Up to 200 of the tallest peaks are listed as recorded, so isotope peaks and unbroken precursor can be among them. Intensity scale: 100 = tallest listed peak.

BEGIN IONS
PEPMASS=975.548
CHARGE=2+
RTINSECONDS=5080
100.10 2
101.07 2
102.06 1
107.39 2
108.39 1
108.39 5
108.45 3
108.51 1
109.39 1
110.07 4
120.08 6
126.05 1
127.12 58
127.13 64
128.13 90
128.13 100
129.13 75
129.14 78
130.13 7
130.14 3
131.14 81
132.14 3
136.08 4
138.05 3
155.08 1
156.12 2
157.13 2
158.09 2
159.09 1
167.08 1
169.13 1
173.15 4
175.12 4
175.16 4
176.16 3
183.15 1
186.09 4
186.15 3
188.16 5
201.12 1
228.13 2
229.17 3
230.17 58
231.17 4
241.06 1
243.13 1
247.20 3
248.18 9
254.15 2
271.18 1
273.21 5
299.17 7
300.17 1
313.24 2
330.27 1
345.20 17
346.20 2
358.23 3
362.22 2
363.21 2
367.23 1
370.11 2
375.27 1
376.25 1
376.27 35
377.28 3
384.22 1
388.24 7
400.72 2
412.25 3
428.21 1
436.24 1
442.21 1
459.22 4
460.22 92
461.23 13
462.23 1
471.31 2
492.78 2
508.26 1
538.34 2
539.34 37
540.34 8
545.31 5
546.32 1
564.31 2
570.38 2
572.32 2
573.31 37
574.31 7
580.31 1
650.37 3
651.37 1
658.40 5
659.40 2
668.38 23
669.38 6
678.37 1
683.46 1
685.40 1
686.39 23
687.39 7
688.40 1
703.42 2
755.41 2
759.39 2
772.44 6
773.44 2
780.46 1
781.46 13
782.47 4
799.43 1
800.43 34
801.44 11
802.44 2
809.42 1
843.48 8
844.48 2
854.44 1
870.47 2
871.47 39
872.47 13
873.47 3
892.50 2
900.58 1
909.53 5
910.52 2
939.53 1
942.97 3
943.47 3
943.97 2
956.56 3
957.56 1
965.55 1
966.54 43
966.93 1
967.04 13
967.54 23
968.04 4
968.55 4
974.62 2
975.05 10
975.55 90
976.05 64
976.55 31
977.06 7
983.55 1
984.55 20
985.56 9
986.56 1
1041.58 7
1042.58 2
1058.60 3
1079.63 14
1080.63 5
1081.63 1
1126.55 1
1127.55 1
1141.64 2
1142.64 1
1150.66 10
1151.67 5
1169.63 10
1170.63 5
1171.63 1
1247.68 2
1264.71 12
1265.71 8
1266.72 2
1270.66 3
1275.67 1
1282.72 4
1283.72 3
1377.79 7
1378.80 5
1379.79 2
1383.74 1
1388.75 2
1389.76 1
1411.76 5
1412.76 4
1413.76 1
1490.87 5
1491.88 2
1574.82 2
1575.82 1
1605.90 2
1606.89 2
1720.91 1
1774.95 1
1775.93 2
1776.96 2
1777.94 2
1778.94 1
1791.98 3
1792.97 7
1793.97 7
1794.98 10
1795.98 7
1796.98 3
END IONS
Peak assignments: 376.27: y1 +K[TMT6plex]; 539.34: y2 +Y; 668.38: y3 +E; 781.46: y4 +I; 909.53: y5 +Q; 966.54: y6 +G; 1079.63: y7 +I; 1150.66: y8 +A; 1264.71: y9 +N; 1377.79: y10 +L; 1490.87: y11 +I; 1605.90: y12 +D; 345.20: b1 +[TMT6plex]-D; 460.22: b2 +D; 573.31: b3 +I; 686.39: b4 +L; 800.43: b5 +N; 871.47: b6 +A; 984.55: b7 +I; 1041.58: b8 +G; 1169.63: b9 +Q; 1282.72: b10 +I; 1411.76: b11 +E; 1574.82: b12 +Y; 650.37: y3-H2O; 892.50: y5-NH3; 1247.68: y9-NH3; 442.21: b2-H2O; 854.44: b6-NH3; 545.31: a3; 658.40: a4; 772.44: a5; 843.48: a6; 956.56: a7; 1141.64: a9; 975.55: prec++; 158.09: NA-CO internal; 186.09: NA internal; 228.13: LN internal; 243.13: IE internal; 299.17: LNA internal; 412.25: ILNA internal; 428.21: GQIE internal; 101.07: immonium Q; 102.06: immonium E; 136.08: immonium Y; 230.17: intact tag; 127.12: reporter ion; 127.13: reporter ion; 128.13: reporter ion; 128.13: reporter ion; 129.13: reporter ion; 129.14: reporter ion; 130.13: reporter ion; 130.14: reporter ion; 131.14: reporter ion; 132.14: reporter ion 13C; 231.17: intact tag 13C; 300.17: LNA internal 13C; 346.20: b1 13C; 377.28: y1 13C; 461.23: b2 13C; 462.23: b2 13C2; 540.34: y2 13C; 546.32: a3 13C; 574.31: b3 13C; 651.37: y3-H2O 13C; 659.40: a4 13C; 669.38: y3 13C; 687.39: b4 13C; 688.40: b4 13C2; 773.44: a5 13C; 782.47: y4 13C; 801.44: b5 13C; 802.44: b5 13C2; 844.48: a6 13C; 872.47: b6 13C; 873.47: b6 13C2; 910.52: y5 13C; 967.54: y6 13C; 968.55: y6 13C2; 976.05: prec++ 13C; 976.55: prec++ 13C2; 977.06: prec++ 13C3; 985.56: b7 13C; 986.56: b7 13C2; 1042.58: b8 13C; 1080.63: y7 13C; 1081.63: y7 13C2; 1142.64: a9 13C; 1151.67: y8 13C; 1170.63: b9 13C; 1171.63: b9 13C2; 1265.71: y9 13C; 1266.72: y9 13C2; 1283.72: b10 13C; 1378.80: y10 13C; 1379.79: y10 13C2; 1412.76: b11 13C; 1413.76: b11 13C2; 1491.88: y11 13C; 1575.82: b12 13C; 1606.89: y12 13C
Candidate peptides:
1) [TMT6plex]-DDILNAIGQIEYK[TMT6plex]: 99%
PTMs: a TMT 6/10/11-plex tag on the N-terminus and a TMT 6/10/11-plex tag on K13 | Chemical formula: C82[13C]8H146N18[15N]2O27 | Calculated mass: 1949.0875 Da | Intensity explained: 87% | Cleavages seen: 12 of 12 | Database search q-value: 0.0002 | Species: Oreochromis niloticus

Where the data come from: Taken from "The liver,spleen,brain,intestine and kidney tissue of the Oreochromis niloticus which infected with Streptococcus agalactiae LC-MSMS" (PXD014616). The sample is from Oreochromis niloticus niloticus. Recorded for this sample: fraction: 10. The proteins underwent trypsin digestion. Setup: Q Exactive, HCD.